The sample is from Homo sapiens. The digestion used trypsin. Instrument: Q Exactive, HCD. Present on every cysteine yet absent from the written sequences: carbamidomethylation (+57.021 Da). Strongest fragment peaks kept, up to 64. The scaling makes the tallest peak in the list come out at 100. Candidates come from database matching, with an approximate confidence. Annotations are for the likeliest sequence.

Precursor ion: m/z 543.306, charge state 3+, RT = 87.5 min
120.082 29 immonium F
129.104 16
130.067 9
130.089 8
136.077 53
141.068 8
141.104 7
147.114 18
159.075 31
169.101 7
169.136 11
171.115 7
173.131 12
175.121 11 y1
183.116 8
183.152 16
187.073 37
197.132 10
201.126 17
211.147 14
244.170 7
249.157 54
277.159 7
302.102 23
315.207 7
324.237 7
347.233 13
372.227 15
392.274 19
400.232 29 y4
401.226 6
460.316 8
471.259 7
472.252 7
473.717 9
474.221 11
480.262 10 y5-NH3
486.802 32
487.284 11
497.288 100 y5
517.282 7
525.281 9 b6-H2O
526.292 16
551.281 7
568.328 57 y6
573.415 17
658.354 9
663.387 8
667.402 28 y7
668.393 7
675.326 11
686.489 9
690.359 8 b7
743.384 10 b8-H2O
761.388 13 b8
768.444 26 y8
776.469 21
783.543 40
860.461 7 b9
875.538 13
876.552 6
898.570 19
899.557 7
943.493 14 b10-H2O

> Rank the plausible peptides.
SGPTSLFAVTVAPPGAR (99%)

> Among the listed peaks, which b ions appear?
b7, b8 and b9.

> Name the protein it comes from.
Heterogeneous nuclear ribonucleoprotein U (HNRNPU, Q00839), residues 188 to 204.